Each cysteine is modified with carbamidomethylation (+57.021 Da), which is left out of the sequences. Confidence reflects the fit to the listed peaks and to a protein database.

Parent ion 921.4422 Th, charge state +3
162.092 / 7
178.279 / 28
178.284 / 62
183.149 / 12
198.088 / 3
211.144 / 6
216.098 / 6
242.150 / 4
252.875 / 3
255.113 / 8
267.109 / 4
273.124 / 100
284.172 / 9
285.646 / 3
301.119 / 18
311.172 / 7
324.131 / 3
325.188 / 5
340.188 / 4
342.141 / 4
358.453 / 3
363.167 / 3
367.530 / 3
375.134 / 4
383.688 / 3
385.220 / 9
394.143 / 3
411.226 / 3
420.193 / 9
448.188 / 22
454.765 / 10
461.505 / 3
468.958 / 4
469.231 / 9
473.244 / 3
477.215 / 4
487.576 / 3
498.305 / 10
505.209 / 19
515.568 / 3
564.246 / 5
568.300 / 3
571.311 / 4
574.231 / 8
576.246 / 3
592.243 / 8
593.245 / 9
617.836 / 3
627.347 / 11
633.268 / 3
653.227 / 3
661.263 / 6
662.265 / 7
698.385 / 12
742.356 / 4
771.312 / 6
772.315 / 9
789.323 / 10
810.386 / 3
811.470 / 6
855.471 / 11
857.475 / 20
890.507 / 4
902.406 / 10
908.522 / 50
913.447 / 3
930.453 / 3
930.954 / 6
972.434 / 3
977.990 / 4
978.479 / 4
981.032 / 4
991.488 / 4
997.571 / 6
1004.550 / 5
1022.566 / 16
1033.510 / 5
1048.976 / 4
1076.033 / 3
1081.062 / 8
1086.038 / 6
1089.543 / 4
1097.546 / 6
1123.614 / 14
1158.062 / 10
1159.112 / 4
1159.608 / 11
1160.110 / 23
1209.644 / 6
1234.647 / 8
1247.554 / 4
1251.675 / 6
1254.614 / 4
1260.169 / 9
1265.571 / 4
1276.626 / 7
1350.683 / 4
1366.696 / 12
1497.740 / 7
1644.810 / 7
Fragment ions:
  284.172 y2+ +HK
  385.220 y3+ +T
  498.305 y4+ +L
  627.347 y5+ +E
  698.385 y6+ +A
  811.470 y7+ +L
  908.522 y8+ +P
  454.765 y8++
  1022.566 y9+ +N
  890.507 y8-H2O+
  1004.550 y9-H2O+
  1076.033 y19-NH3++
Top hit: EFFGNPQLSQFMDQANPLAELTHK 90%
Molecular formula: C124H184N32O38S
Monoisotopic mass: 2761.3170 Da
Precursor mass error: -4.4 ppm
Bonds covered: 8 of 23
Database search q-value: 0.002

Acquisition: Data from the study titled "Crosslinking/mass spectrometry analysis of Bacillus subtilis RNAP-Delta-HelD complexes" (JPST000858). Crosslinking mass spectrometry was used to probe how binding of the delta subunit and HelD reshapes Bacillus subtilis RNA polymerase. RNAP purified from a helD/rpoE deletion strain was assembled alone, with delta, with HelD, or with both. Each complex was crosslinked with sulfo-SDA and analysed unfractionated and as size-exclusion fractions enriched for crosslinked peptides. Sample conditions: organism: Bacillus subtilis; material: purified RNA polymerase complex; genotype: RNAP from helD and rpoE (delta) deletion strain; treatment: HelD added; extract: SEC-enriched crosslinked peptides; fraction: SEC fraction 5. Digestion: trypsin. The instrument in this experiment was Orbitrap Fusion Lumos.